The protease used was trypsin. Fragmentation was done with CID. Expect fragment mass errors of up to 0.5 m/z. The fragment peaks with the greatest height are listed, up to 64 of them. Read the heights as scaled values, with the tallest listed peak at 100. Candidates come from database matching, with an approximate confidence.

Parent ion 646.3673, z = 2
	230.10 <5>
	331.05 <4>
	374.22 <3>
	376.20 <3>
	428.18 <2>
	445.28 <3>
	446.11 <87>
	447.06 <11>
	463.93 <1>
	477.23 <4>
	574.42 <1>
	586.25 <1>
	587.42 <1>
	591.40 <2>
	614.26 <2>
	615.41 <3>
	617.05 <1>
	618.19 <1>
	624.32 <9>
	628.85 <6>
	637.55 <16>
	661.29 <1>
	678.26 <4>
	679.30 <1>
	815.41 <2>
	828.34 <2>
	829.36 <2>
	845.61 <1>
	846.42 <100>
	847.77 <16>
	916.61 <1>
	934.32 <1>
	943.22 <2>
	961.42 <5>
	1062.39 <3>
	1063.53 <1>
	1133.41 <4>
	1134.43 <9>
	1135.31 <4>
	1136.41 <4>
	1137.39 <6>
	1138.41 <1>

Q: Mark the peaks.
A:
mz,ion
331.05,b1+
376.20,y1+
428.18,b2-H2O+
446.11,b2+
447.06,b2+ isotope
477.23,y2+
591.40,y3+
614.26,b4+
637.55,parent-H2O++
678.26,y4+
679.30,y4+ isotope
828.34,y6-H2O+
829.36,y6-NH3+
846.42,y6+
961.42,y7+

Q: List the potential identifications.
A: (tmt)-TDPASNTK(tmt)
Confidence in the match: 99%